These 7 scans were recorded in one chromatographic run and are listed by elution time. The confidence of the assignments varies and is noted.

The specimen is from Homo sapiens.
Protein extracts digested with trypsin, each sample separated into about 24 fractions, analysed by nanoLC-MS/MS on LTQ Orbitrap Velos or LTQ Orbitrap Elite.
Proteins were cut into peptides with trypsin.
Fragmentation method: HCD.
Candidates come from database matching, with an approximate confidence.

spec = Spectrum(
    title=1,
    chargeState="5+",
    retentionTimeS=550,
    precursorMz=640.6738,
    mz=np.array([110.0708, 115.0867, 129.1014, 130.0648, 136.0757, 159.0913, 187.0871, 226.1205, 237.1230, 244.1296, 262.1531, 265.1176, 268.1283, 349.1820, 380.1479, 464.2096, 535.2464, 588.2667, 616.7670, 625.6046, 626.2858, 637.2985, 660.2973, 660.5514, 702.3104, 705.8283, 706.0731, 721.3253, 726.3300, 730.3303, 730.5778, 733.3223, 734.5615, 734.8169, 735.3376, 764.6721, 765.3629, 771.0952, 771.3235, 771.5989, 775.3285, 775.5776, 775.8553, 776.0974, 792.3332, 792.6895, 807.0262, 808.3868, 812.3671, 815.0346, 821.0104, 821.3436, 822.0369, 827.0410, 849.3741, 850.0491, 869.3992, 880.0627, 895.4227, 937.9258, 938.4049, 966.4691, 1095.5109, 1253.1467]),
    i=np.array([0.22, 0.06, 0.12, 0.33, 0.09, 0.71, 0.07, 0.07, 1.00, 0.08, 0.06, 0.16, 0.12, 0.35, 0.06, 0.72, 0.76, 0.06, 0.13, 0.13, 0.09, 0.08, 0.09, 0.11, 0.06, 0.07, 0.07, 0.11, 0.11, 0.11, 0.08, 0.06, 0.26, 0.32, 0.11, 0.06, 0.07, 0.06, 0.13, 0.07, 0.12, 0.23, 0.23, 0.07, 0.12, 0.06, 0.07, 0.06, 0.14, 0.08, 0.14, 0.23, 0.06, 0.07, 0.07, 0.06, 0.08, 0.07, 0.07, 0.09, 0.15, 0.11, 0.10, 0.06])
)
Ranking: {"TYDKEQ(deam)SGDGSRHSGSHHHEASSWADSSR": "80%", "TYDKEQSGDGSRHSGSHHHEASSWADSSR as its M+1 isotope": "5%"}
A deamidated peptide is hard to tell from a heavier isotope of the unmodified one.
Annotation (top candidate):
- y2, 262.15
- y3, 349.18
- y4, 464.21
- y5, 535.25
- y5²⁺, 268.13
- y6, 721.33
- y11²⁺, 616.77
- y17³⁺, 625.60
- b2, 265.12
- b3, 380.15
- b14²⁺, 775.33
- a2, 237.12
- internal DK, 244.13
- H immonium, 110.07
- Y immonium, 136.08
- W immonium, 159.09

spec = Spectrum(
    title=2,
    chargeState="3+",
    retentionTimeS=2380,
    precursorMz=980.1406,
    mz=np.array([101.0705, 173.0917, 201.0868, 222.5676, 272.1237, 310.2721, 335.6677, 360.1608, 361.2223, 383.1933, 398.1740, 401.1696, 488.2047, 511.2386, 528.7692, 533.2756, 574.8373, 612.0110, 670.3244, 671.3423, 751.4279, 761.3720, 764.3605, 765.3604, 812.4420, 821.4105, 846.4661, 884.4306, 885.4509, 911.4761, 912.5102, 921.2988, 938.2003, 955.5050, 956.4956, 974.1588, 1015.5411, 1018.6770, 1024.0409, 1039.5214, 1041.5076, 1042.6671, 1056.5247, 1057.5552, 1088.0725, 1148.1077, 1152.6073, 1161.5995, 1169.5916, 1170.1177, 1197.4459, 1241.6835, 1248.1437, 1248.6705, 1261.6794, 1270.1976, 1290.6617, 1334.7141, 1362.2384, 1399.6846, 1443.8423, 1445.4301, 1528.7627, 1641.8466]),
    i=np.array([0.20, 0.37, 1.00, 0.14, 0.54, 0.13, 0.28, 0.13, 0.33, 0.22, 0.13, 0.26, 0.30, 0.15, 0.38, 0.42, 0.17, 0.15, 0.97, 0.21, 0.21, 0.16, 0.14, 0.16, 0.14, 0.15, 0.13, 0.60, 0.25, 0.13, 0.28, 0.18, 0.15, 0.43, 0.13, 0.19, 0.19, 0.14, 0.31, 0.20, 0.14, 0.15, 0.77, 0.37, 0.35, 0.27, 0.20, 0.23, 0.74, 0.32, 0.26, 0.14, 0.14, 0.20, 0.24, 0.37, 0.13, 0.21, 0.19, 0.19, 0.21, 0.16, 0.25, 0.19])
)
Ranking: {"AEAESLYQSKYEELQITAGR(cit)HGDSVR": "35%", "AEAESLYQSKYEELQ(deam)ITAGRHGDSVR": "30%", "AEAESLYQ(deam)SKYEELQITAGRHGDSVR": "20%"}
The peaks do not settle the modification site.
Annotation (top candidate):
- y3, 361.22
- y5, 533.28
- y6, 670.32
- y6²⁺, 335.67
- y8, 884.43
- y10, 1056.52
- y10²⁺, 528.77
- y11, 1169.59
- b2, 201.09
- b3, 272.12
- b4, 401.17
- b5, 488.20
- b7, 764.36
- a2, 173.09
- prec-H2O³⁺, 974.16
- Q immonium, 101.07

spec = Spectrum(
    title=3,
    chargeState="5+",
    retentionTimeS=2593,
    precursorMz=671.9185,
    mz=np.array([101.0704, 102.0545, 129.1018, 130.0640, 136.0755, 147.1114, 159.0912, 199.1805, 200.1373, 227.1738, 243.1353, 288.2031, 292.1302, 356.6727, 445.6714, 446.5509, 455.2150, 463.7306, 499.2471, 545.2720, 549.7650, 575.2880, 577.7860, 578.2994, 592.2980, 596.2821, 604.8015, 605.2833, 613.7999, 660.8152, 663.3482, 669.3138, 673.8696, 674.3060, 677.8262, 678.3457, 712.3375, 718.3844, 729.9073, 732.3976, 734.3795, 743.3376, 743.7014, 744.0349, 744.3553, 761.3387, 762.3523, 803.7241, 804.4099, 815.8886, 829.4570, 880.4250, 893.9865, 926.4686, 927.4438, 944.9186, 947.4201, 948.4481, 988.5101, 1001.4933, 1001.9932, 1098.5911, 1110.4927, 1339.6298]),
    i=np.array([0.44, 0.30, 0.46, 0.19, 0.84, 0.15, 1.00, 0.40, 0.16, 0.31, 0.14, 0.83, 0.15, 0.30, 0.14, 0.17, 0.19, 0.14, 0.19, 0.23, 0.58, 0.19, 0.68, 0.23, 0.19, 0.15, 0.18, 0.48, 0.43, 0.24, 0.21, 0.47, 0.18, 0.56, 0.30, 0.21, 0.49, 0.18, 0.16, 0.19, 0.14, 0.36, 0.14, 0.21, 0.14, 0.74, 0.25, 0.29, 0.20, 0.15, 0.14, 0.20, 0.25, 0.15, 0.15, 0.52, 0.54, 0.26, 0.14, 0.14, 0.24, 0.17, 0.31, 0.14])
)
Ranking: {"SRTEAESWYQTKYEELQQ(deam)TAGRHGDDLR": "50%", "SRTEAESWYQTKYEELQQTAGR(cit)HGDDLR": "30%"}
The peaks do not settle the modification site.
Annotation (top candidate):
- y2, 288.20
- y5, 575.29
- y6, 712.34
- y6²⁺, 356.67
- y11²⁺, 613.80
- y12²⁺, 677.83
- y13²⁺, 734.38
- y20³⁺, 803.72
- b5, 545.27
- b6, 674.31
- b7, 761.34
- b8, 947.42
- b9, 1110.49
- b13²⁺, 815.89
- b15²⁺, 944.92
- y11-H2O²⁺, 604.80
- y11-NH3²⁺, 605.28
- y12-NH3²⁺, 669.31
- b7-H2O, 743.34
- internal EL, 243.14
- internal YQ, 292.13
- Q immonium, 101.07
- E immonium, 102.05
- Y immonium, 136.08
- W immonium, 159.09

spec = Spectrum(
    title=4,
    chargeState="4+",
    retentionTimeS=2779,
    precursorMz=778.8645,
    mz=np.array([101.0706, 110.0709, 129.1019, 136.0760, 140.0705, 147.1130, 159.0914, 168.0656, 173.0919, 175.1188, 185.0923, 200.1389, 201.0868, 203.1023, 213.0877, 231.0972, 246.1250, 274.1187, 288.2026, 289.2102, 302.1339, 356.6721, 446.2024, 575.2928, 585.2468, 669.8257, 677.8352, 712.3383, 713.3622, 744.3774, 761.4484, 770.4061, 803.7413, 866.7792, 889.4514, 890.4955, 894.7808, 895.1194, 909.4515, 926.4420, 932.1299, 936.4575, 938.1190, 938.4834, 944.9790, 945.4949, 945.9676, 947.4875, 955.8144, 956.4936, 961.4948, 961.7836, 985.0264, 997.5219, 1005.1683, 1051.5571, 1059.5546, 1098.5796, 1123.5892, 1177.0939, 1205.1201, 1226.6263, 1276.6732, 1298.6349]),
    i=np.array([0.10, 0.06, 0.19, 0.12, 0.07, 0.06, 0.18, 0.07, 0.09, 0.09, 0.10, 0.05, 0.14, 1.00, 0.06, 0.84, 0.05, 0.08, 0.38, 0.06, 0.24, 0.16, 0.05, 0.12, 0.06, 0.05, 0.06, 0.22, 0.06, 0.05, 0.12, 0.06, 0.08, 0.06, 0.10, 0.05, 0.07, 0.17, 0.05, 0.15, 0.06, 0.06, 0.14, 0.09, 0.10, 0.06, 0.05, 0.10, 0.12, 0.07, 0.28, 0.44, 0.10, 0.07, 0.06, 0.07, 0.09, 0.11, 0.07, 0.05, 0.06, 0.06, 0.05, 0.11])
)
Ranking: {"TEAESWYQTKYEELQQTAGRHGDDLR as its M+1 isotope": "50%"}
Annotation:
- y1, 175.12
- y2, 288.20
- y6, 712.34
- y6²⁺, 356.67
- b2, 231.10
- b3, 302.13
- b2-H2O, 213.09
- a2, 203.10
- internal TA, 173.09
- internal EA, 201.09
- internal SW-CO, 246.13
- internal SW, 274.12
- Q immonium, 101.07
- H immonium, 110.07
- Y immonium, 136.08
- W immonium, 159.09

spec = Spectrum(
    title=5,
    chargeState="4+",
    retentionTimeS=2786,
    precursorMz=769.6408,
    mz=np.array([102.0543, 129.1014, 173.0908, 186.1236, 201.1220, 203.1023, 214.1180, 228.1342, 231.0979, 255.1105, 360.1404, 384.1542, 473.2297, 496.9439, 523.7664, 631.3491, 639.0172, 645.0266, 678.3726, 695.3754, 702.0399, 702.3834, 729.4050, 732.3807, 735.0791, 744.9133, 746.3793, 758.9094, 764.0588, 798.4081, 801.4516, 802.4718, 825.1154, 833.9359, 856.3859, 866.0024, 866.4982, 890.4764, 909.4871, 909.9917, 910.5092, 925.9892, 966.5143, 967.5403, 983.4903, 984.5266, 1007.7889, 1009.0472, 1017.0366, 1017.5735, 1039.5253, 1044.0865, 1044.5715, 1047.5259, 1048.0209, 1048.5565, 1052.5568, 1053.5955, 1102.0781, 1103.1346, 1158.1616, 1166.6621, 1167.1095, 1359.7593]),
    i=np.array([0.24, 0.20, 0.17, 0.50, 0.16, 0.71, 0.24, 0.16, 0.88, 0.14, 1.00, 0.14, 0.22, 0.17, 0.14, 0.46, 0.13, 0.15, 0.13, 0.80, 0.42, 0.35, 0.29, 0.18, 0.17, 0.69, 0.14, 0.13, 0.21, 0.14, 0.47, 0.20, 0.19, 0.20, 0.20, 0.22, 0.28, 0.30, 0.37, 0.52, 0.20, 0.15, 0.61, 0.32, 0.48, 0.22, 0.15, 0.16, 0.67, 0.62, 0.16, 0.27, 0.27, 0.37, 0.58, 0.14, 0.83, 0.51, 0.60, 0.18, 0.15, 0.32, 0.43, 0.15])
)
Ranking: {"TEELN(deam)REVATNSELVQSGKSEISELRR": "75%", "TEELNREVATNSELVQSGKSEISELRR as its M+1 isotope": "15%"}
A deamidated peptide is hard to tell from a heavier isotope of the unmodified one.
Annotation (top candidate):
- y11²⁺, 631.35
- y12²⁺, 695.38
- y13²⁺, 744.91
- y13³⁺, 496.94
- y14²⁺, 801.45
- y16²⁺, 909.49
- y17²⁺, 966.51
- y18²⁺, 1017.04
- y19²⁺, 1052.56
- y19³⁺, 702.04
- y20²⁺, 1102.08
- b2, 231.10
- b3, 360.14
- b4, 473.23
- a2, 203.10
- internal AT, 173.09
- internal GK, 186.12
- internal IS, 201.12
- internal VQ, 228.13
- E immonium, 102.05
- y16²⁺ iso1, 909.99

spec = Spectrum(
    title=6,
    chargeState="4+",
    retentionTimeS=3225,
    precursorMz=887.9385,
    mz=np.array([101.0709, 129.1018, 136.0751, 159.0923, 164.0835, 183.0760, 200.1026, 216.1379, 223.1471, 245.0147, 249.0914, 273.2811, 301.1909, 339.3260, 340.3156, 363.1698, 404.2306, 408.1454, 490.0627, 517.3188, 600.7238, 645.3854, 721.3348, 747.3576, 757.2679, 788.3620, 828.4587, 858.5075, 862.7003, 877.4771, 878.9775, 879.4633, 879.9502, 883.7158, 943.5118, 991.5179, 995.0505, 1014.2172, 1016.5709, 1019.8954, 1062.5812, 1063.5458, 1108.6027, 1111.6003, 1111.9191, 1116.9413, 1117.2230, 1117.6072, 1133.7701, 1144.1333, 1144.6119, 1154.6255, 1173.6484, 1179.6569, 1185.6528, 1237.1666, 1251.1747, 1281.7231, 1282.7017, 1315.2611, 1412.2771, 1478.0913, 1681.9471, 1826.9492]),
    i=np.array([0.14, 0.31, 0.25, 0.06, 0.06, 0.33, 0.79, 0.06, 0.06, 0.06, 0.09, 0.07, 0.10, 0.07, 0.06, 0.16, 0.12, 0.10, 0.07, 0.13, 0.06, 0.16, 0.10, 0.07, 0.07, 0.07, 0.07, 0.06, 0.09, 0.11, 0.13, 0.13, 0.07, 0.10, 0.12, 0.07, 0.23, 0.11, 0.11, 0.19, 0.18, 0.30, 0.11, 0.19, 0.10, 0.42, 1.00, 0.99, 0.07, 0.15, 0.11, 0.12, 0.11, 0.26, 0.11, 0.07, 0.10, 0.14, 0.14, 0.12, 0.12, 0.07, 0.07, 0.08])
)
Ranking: {"AQYEDIAQ(deam)KSKAEAESLYQSKYEELQITAGR": "25%", "AQYEDIAQKSKAEAESLYQSKYEELQITAGR as its M+1 isotope": "25%", "AQYEDIAQKSKAEAESLYQ(deam)SKYEELQITAGR": "5%"}
Annotation (top candidate):
- y4, 404.23
- y5, 517.32
- y6, 645.39
- y16²⁺, 943.51
- y29³⁺, 1117.22
- b2, 200.10
- b3, 363.17
- b2-NH3, 183.08
- internal YED, 408.15
- Q immonium, 101.07
- Y immonium, 136.08

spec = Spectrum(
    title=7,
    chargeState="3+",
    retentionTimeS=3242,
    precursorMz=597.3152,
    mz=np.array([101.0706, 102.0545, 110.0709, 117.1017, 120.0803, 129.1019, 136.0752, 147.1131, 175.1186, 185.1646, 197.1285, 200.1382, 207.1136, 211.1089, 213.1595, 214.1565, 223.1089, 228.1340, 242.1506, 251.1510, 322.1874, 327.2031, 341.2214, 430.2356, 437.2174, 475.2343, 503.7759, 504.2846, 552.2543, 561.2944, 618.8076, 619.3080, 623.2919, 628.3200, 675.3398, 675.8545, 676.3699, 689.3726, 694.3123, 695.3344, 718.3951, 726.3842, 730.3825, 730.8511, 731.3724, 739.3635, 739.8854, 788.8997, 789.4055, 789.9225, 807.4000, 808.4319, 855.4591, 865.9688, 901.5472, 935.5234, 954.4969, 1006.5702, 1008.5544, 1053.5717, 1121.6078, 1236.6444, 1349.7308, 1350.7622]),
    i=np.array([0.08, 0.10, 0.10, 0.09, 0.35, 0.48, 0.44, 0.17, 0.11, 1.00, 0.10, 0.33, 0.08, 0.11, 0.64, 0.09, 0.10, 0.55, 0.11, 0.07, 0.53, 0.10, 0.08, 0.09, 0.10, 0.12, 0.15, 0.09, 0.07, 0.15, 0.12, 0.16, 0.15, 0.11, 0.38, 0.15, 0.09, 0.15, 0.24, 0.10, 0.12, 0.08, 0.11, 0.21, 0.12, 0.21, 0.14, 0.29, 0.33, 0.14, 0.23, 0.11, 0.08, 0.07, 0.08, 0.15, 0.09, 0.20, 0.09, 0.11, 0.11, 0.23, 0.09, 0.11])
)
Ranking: {"LVVEIDN(deam)AKLAADDFR": "99%"}
Annotation:
- y1, 175.12
- y2, 322.19
- y3, 437.22
- y6, 694.31
- y7, 807.40
- y9²⁺, 503.78
- y11²⁺, 618.81
- y12²⁺, 675.34
- y14²⁺, 789.41
- b2, 213.16
- b8, 855.46
- y13-H2O²⁺, 730.85
- a2, 185.16
- E immonium, 102.05
- F immonium, 120.08
- y11²⁺ iso1, 619.31